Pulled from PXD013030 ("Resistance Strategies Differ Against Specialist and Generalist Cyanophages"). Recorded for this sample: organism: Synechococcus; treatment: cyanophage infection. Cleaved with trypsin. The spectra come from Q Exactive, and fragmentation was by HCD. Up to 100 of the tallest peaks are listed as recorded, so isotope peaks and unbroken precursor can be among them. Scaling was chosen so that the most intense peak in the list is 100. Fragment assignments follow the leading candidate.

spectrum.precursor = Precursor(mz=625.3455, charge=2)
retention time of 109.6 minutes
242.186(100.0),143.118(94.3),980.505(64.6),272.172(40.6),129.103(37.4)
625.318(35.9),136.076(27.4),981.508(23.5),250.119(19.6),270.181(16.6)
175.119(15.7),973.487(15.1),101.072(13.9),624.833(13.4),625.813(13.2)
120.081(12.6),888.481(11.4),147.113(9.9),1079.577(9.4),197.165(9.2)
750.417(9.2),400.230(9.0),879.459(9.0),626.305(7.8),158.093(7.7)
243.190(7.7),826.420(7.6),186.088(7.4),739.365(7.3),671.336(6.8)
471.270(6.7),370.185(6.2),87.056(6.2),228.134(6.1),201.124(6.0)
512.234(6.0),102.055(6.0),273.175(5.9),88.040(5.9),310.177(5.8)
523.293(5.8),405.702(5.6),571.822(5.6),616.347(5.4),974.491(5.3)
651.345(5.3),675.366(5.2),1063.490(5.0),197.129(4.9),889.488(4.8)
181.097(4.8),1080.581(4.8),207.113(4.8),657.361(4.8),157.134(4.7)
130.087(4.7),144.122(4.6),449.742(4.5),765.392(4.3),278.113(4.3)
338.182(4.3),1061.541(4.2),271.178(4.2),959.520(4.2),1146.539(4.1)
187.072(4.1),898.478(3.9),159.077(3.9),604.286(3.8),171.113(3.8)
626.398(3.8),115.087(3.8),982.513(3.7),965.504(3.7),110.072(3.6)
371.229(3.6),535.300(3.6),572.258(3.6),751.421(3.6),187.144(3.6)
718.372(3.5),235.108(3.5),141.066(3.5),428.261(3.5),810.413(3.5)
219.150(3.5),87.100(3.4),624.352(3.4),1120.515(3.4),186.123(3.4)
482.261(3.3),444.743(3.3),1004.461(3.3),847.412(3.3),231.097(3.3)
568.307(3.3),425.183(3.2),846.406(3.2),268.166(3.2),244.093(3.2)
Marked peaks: N immonium = 87.056, Q immonium = 101.072, E immonium = 102.055, y1-H2O = 129.103, y1-NH3 = 130.087, Y immonium = 136.076, a1 = 143.118, a1 isotope = 144.122, y1 = 147.113, b1 = 171.113, int. VT = 201.124, int. VQ = 228.134, int. TE = 231.097, a2 = 242.186, a2 isotope = 243.190, b2 = 270.181, y2 = 310.177, b3 = 371.229, b4-H2O = 482.261, y4 = 523.293, y5 = 651.345, y6 = 750.417, y6 isotope = 751.421, y7 = 879.459, y8 = 980.505, y8 isotope = 981.508, y8 2nd isotope = 982.513, y9 = 1079.577, y9 isotope = 1080.581
What it could be:
* (+57.02)-LVTEVQNVYK	high, 85%
PTMs: carbamidomethylation on the N-terminus
Chemical formula: C56H92N14O18
Error: +4.0 ppm
Bond coverage: 8 of 9
Residues the ladder does not order: N7-V8